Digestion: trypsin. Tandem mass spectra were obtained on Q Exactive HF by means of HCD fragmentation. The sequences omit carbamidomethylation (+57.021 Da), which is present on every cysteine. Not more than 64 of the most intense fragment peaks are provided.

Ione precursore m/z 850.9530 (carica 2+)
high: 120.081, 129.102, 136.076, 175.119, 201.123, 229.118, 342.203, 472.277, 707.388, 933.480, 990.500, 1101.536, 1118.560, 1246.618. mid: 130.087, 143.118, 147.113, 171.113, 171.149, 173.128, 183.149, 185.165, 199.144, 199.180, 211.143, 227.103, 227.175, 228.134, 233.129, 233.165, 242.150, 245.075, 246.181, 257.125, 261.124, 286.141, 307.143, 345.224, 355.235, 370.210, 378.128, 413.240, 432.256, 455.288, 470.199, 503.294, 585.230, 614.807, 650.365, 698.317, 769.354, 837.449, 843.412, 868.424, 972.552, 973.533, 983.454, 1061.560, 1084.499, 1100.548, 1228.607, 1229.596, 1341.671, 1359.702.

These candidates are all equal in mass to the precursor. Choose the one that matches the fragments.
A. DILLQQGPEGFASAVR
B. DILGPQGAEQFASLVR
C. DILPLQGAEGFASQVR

Selected: A, DILLQQGPEGFASAVR. The matched b and y ions number 14 for A, 4 for B and 5 for C.

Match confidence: very high, 99%
Fragment annotation: 120.081 is imm F; 143.118 is int. AV-CO; 171.113 is int. AV; 175.119 is y1; 199.180 is int. IL-CO; 201.123 is a2; 227.103 is int. PE; 227.175 is int. IL; 229.118 is b2; 242.150 is int. LQ; 257.125 is int. QQ; 342.203 is b3; 345.224 is y3; 355.235 is int. LLQ; 370.210 is int. LQQ; 432.256 is y4; 455.288 is b4; 503.294 is y5; 614.807 is y12-H2O^2; 650.365 is y6; 707.388 is y7; 933.480 is y9; 990.500 is y10; 1100.548 is y11-H2O; 1101.536 is y11-NH3; 1118.560 is y11; 1228.607 is y12-H2O; 1229.596 is y12-NH3; 1246.618 is y12; 1359.702 is y13